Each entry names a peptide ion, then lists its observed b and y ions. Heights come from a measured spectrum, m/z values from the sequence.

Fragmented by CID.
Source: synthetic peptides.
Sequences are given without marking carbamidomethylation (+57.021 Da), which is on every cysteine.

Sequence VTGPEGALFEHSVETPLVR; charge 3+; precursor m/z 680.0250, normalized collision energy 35
> 201.123,0.100 [b2]
> 242.666,0.026 [y4++]
> 258.145,0.010 [b3]
> 274.187,0.010 [y2]
> 293.190,0.014 [y5++]
> 355.198,0.009 [b4]
> 357.711,0.010 [y6++]
> 387.271,0.016 [y3]
> 407.245,0.005 [y7++]
> 450.761,0.008 [y8++]
> 484.240,0.294 [b5]
> 484.324,0.294 [y4]
> 541.262,0.030 [b6]
> 569.780,0.083 [b11++]
> 583.812,0.144 [y10++]
> 585.372,0.285 [y5]
> 612.299,0.108 [b7]
> 657.346,0.346 [y11++]
> 662.830,0.193 [b13++]
> 713.888,0.346 [y12++]
> 714.414,1.000 [y6]
> 725.383,0.069 [b8]
> 749.407,0.396 [y13++]
> 777.875,0.664 [b15++]
> 777.917,0.664 [y14++]
> 813.483,0.133 [y7]
> 826.402,0.008 [b16++]
> 842.439,0.332 [y15++]
> 872.451,0.027 [b9]
> 882.944,0.068 [b17++]
> 900.515,0.164 [y8]
> 932.478,0.034 [b18++]
> 1001.494,0.028 [b10]
> 1037.574,0.034 [y9]
> 1138.553,0.006 [b11]
> 1166.616,0.016 [y10]
> 1225.585,0.007 [b12]
> 1313.685,0.016 [y11]
> 1324.653,0.006 [b13]
> 1426.769,0.003 [y12]
> 1453.696,0.002 [b14]
> 1497.806,0.001 [y13]
> 1554.743,0.002 [b15]
> 1554.828,0.002 [y14]
> 1683.870,0.001 [y15]
> 1764.880,0.001 [b17]

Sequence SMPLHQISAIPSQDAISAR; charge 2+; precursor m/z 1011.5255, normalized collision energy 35
> 316.133,0.002 [b3]
> 333.188,0.012 [y3]
> 429.217,0.005 [b4]
> 446.272,0.006 [y4]
> 472.743,0.002 [y9++]
> 483.247,0.003 [b9++]
> 517.309,0.065 [y5]
> 529.285,0.001 [y10++]
> 566.276,0.037 [b5]
> 588.316,0.002 [b11++]
> 608.320,0.004 [y12++]
> 632.336,0.020 [y6]
> 694.334,0.077 [b6]
> 728.891,0.003 [y14++]
> 753.375,0.002 [b14++]
> 760.395,0.011 [y7]
> 797.421,0.131 [y15++]
> 807.418,0.140 [b7]
> 845.435,0.006 [b16++]
> 847.427,0.019 [y8]
> 853.963,0.005 [y16++]
> 894.450,0.050 [b8]
> 902.489,0.404 [y17++]
> 944.480,1.000 [y9]
> 965.487,0.136 [b9]
> 968.009,0.018 [y18++]
> 1057.564,0.190 [y10]
> 1078.571,0.529 [b10]
> 1128.601,0.123 [y11]
> 1175.624,0.008 [b11]
> 1215.633,0.374 [y12]
> 1262.656,0.004 [b12]
> 1328.717,0.217 [y13]
> 1390.715,0.009 [b13]
> 1456.775,0.135 [y14]
> 1505.742,0.046 [b14]
> 1576.779,0.009 [b15]
> 1593.834,0.028 [y15]
> 1689.863,0.027 [b16]
> 1706.918,0.006 [y16]
> 1776.895,0.003 [b17]
> 1803.971,0.001 [y17]
> 1847.932,0.009 [b18]
> 1935.012,0.001 [y18]

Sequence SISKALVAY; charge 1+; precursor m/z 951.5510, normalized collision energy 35
> 288.155,0.001 [b3]
> 352.187,0.003 [y3]
> 416.250,0.033 [b4]
> 465.271,0.012 [y4]
> 487.287,0.078 [b5]
> 536.308,0.010 [y5]
> 600.372,0.167 [b6]
> 664.403,0.038 [y6]
> 699.440,0.983 [b7]
> 751.435,0.076 [y7]
> 770.477,1.000 [b8]
> 864.519,0.002 [y8]